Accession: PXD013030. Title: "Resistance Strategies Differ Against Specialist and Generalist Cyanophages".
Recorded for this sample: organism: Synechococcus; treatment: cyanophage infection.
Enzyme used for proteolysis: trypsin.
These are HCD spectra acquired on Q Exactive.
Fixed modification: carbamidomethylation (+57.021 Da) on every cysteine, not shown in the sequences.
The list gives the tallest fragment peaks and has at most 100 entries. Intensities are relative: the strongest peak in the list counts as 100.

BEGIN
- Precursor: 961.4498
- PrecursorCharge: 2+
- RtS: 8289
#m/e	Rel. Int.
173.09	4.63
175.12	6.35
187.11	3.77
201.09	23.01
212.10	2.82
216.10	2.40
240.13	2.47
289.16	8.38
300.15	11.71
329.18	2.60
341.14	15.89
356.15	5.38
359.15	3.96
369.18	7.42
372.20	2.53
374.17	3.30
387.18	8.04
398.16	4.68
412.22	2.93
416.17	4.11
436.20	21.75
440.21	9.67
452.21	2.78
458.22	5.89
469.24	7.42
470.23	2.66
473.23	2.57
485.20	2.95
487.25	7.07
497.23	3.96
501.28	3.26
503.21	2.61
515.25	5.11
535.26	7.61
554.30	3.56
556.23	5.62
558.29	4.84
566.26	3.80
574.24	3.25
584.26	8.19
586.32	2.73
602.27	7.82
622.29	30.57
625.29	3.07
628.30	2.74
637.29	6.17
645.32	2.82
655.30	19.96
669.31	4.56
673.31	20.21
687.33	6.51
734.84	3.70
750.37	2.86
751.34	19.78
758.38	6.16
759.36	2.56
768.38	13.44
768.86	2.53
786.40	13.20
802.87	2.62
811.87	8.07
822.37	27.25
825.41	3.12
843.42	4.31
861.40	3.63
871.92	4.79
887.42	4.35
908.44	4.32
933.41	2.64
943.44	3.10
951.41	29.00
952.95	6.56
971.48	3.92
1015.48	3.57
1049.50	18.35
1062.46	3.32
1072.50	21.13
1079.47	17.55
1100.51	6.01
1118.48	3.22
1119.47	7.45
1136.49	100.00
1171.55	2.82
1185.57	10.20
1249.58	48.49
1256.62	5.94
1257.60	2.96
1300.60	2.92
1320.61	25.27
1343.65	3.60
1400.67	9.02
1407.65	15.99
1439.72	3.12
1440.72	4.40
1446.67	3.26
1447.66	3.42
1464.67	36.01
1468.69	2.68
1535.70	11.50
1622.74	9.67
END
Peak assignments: 175.12 y(1), 289.16 y(2), 436.20 y(3), 535.26 y(4), 622.29 y(5), 751.34 y(6), 822.37 y(7), 951.41 y(8), 1079.47 y(9), 1136.49 y(10), 1249.58 y(11), 625.29 y(11)^2, 1320.61 y(12), 1407.65 y(13), 1464.67 y(14), 1535.70 y(15), 1622.74 y(16), 811.87 y(16)^2, 861.40 y(17)^2, 201.09 b(2), 300.15 b(3), 387.18 b(4), 458.22 b(5), 515.25 b(6), 602.27 b(7), 673.31 b(8), 786.40 b(9), 843.42 b(10), 971.48 b(11), 1100.51 b(12), 1171.55 b(13), 1300.60 b(14), 372.20 y(3)-64, 558.29 y(5)-64, 758.38 y(7)-64, 887.42 y(8)-64, 933.41 y(8)-18, 1015.48 y(9)-64, 1072.50 y(10)-64, 1118.48 y(10)-18, 1119.47 y(10)-17, 1185.57 y(11)-64, 1256.62 y(12)-64, 1343.65 y(13)-64, 1400.67 y(14)-64, 802.87 y(16)-18^2, 369.18 b(4)-18, 440.21 b(5)-18, 497.23 b(6)-18, 584.26 b(7)-18, 655.30 b(8)-18, 825.41 b(10)-18, 1468.69 b(16)-18, 173.09 a(2), 487.25 a(6), 645.32 a(8), 187.11 internal VS, 216.10 internal SAG, 329.18 internal GSAL
Top candidate: AEVSAGSALGQEAESVM(ox)NR - 0.99
Modified residues: oxidation on M17
Theoretical neutral mass: 1920.8847 Da
Precursor error: +0.2 ppm
Matched intensity: 79%
Bond coverage: 17 of 18
Precursor neutral mass: 1920.885 Da
Order not fixed by the main ion series: A1-E2